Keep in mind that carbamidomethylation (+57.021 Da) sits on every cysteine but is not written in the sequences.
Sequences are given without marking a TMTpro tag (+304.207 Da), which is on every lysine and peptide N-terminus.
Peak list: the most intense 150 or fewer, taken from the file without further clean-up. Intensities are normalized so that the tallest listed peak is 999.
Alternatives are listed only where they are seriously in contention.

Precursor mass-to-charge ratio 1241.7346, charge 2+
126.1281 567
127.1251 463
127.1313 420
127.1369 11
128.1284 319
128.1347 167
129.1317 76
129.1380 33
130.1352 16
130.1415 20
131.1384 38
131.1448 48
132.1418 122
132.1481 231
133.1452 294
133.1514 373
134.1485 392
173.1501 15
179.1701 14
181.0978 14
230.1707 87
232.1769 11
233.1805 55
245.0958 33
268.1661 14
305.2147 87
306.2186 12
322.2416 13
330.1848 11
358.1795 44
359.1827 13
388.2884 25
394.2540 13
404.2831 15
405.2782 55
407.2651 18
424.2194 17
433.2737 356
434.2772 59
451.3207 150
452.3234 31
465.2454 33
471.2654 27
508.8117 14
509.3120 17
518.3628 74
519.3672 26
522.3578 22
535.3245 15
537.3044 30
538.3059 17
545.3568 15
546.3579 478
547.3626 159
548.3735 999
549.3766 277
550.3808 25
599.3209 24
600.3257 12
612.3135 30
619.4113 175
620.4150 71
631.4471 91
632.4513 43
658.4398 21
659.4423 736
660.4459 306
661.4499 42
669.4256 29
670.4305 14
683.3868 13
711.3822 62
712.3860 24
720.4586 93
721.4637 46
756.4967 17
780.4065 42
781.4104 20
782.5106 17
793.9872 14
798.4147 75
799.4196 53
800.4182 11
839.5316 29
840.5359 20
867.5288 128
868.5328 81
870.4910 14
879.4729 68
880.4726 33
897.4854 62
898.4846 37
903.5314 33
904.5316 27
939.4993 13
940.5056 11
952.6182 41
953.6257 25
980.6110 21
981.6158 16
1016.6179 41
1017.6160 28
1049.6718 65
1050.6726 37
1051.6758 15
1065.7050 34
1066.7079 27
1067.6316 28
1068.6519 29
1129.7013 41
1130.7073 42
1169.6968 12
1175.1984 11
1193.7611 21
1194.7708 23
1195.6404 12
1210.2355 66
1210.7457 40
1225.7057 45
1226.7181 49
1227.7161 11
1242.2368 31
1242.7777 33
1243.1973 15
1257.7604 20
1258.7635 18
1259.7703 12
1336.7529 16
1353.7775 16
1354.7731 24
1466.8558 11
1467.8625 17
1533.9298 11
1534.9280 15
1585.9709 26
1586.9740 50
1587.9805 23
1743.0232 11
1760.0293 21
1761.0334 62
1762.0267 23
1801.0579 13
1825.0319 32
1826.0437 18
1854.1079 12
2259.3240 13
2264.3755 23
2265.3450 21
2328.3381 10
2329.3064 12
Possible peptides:
#1 QLLPM[Oxidation]LLQGTSIFTAPK	99%
Formula: C102[13C]14H194N22[15N]4O30S; Explained intensity: 83%; Cleavages seen: 14 of 16; Source protein: Helicase MOV-10 (MOV10, Q9HCE1); Residues: 302-318; Measured neutral mass: 2481.455 Da
What each peak is: 451.32 = y1 +K, 548.37 = y2 +P, 619.41 = y3 +A, 720.46 = y4 +T, 867.53 = y5 +F, 980.61 = y6 +I, 1225.71 = y9 +GTS, 1353.78 = y10 +Q, 1466.86 = y11 +L, 433.27 = b1 +Q, 546.36 = b2 +L, 659.44 = b3 +L, 756.50 = b4 +P, 903.53 = b5 +M[Oxidation], 1016.62 = b6 +L, 1129.70 = b7 +L, 1257.76 = b8 +Q, 1336.75 = y10-NH3, 1760.03 = y14-CH4SO, 839.53 = b5-CH4SO, 952.62 = b6-CH4SO, 1065.71 = b7-CH4SO, 1193.76 = b8-CH4SO, 405.28 = a1, 518.36 = a2, 631.45 = a3, 245.10 = PM[Oxidation] internal, 358.18 = LPM[Oxidation] internal, 471.27 = LLPM[Oxidation] internal, 599.32 = PM[Oxidation]LLQ internal, 305.21 = cleaved tag, 126.13 = tag reporter, 127.13 = tag reporter, 127.13 = tag reporter, 127.14 = tag reporter, 128.13 = tag reporter, 128.13 = tag reporter, 129.13 = tag reporter, 129.14 = tag reporter, 130.14 = tag reporter, 130.14 = tag reporter, 131.14 = tag reporter, 131.14 = tag reporter, 132.14 = tag reporter, 132.15 = tag reporter, 133.15 = tag reporter, 133.15 = tag reporter, 134.15 = tag reporter, 306.22 = cleaved tag iso1, 359.18 = LPM[Oxidation] internal iso1, 434.28 = b1 iso1, 452.32 = y1 iso1, 519.37 = a2 iso1, 547.36 = b2 iso1, 549.38 = y2 iso1, 550.38 = y2 iso2, 600.33 = PM[Oxidation]LLQ internal iso1, 620.42 = y3 iso1, 632.45 = a3 iso1, 660.45 = b3 iso1, 661.45 = b3 iso2, 721.46 = y4 iso1, 840.54 = b5-CH4SO iso1, 868.53 = y5 iso1, 904.53 = b5 iso1, 953.63 = b6-CH4SO iso1, 981.62 = y6 iso1, 1017.62 = b6 iso1, 1066.71 = b7-CH4SO iso1, 1130.71 = b7 iso1, 1194.77 = b8-CH4SO iso1, 1226.72 = y9 iso1, 1227.72 = y9 iso2, 1258.76 = b8 iso1, 1259.77 = b8 iso2, 1354.77 = y10 iso1, 1467.86 = y11 iso1

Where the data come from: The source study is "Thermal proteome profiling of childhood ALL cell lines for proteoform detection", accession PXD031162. The sample derives from Homo sapiens. Experimental condition: material: cells; health: childhood B cell precursor acute lymphoblastic leukemia; extract: soluble protein after heat treatment; fraction: 56. Digestion protease: trypsin. Fragmentation was carried out by HCD, with Q Exactive HF as the instrument.